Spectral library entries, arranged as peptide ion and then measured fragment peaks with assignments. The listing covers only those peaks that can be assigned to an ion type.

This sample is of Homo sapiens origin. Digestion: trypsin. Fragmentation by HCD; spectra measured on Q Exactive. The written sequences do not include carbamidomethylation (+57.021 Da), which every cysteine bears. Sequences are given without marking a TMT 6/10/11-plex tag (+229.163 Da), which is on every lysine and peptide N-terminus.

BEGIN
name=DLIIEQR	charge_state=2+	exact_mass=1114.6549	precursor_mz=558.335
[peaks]
813.491,33.8 b5;
785.493,3.6 a5;
771.472,48.7 y6;
684.449,42.4 b4;
658.389,6.8 y5;
656.451,2.5 a4;
571.366,100.0 b3;
549.329,1.8 parent-H2O^2;
545.304,7.4 y4;
543.370,20.4 a3;
458.281,69.8 b2;
432.221,6.8 y3;
430.285,13.6 a2;
386.243,1.8 y6^2;
345.197,50.4 b1;
303.178,77.4 y2;
286.151,17.5 y2-NH3;
285.167,6.9 y2-H2O;
243.133,2.9 IE internal;
230.170,19.5 tag ion;
227.175,3.7 LI internal;
215.139,1.5 IE-CO internal;
199.180,1.7 LI-CO internal;
175.119,40.9 y1;
158.092,12.2 y1-NH3
END
Certainty: secure

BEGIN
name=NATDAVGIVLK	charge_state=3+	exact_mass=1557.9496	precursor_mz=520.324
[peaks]
971.535,4.5 b8;
943.541,3.1 a8;
858.452,87.3 b7;
841.429,1.4 b7-NH3;
840.447,1.2 b7-H2O;
801.430,21.9 b6;
773.435,6.8 a6;
758.534,14.7 y5;
702.362,78.9 b5;
701.514,5.4 y4;
674.368,5.1 a5;
631.325,100.0 b4;
613.315,1.8 b4-H2O;
588.428,52.8 y3;
516.297,6.2 b3;
489.360,98.7 y2;
415.250,11.3 b2;
387.256,5.3 a2;
376.276,87.3 y1;
359.249,1.1 y1-NH3;
344.212,11.1 b1;
270.181,1.4 VGI internal;
230.170,28.2 tag ion;
171.113,4.1 AV internal;
143.118,10.0 AV-CO internal
END
Certainty: secure

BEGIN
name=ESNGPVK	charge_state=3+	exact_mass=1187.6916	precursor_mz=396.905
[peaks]
617.309,27.3 b4;
600.283,27.7 b4-NH3;
599.297,5.5 b4-H2O;
589.315,8.4 a4;
572.397,4.7 y3;
560.288,19.1 b3;
532.295,7.6 a3;
475.344,43.6 y2;
446.244,16.6 b2;
428.234,16.8 b2-H2O;
418.248,5.3 a2;
376.276,100.0 y1;
359.248,1.6 y1-NH3;
359.213,14.6 b1;
331.218,7.9 a1;
286.702,4.6 y3^2;
230.170,60.7 tag ion;
197.128,1.3 PV internal;
169.134,7.8 PV-CO internal;
155.081,4.3 GP internal
END
Certainty: secure

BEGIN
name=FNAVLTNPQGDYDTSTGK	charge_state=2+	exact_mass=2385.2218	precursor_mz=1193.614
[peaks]
1824.916,3.3 y15;
1725.861,12.9 y14;
1612.766,12.0 y13;
1511.721,18.8 y12;
1397.672,48.8 y11;
1386.718,3.9 b11;
1379.659,12.6 y11-H2O;
1300.621,3.3 y10;
1185.109,3.8 parent-NH3^2;
1172.560,17.2 y9;
1115.544,3.9 y8;
1000.516,29.5 y7;
989.562,26.3 b7;
971.557,10.9 b7-H2O;
961.568,4.6 a7;
875.519,21.7 b6;
857.509,12.6 b6-H2O;
837.452,15.0 y6;
774.472,56.2 b5;
746.473,3.9 a5;
722.424,51.9 y5;
699.341,3.2 y11^2;
676.258,3.0 PQGDYD internal;
661.387,92.6 b4;
644.364,2.9 b4-NH3;
633.391,21.9 a4;
621.376,17.9 y4;
562.319,100.0 b3;
534.318,30.2 a3;
491.282,48.9 b2;
463.287,9.4 a2;
433.297,33.9 y2;
398.168,5.4 PQGD internal;
377.239,20.3 b1;
376.277,18.7 y1;
349.243,13.3 a1;
230.170,72.9 tag ion;
226.118,2.7 PQ internal
END
Certainty: secure

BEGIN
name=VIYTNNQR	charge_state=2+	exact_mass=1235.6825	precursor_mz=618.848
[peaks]
934.517,2.2 b6;
908.459,21.5 y7;
820.475,3.7 b5;
802.461,2.5 b5-H2O;
795.374,17.6 y6;
792.482,3.2 a5;
706.433,7.0 b4;
632.310,3.9 y5;
610.339,3.7 parent-NH3^2;
605.386,22.4 b3;
577.390,2.7 a3;
531.261,3.6 y4;
514.237,3.6 y4-NH3;
442.322,41.3 b2;
414.329,2.2 a2;
400.192,9.0 y3-NH3;
329.239,49.6 b1;
303.178,8.0 y2;
301.244,36.8 a1;
286.151,7.4 y2-NH3;
265.118,2.2 YT internal;
243.108,2.2 NQ internal;
230.170,100.0 tag ion;
175.119,31.1 y1;
158.092,4.3 y1-NH3;
136.076,18.1 imm. Y
END
Certainty: secure

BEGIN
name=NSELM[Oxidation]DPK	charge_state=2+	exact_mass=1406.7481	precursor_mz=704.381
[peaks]
935.434,6.5 b6;
871.436,42.5 b6-CH4SO;
756.411,3.7 b5-CH4SO;
673.372,7.7 b4;
672.383,29.7 parent-CH4SO^2;
645.378,6.4 a4;
560.288,12.3 b3;
532.293,2.7 a3;
473.328,100.0 y2;
431.244,3.4 b2;
403.250,2.2 a2;
376.276,14.9 y1;
344.213,8.0 b1;
230.170,31.9 tag ion
END
Certainty: secure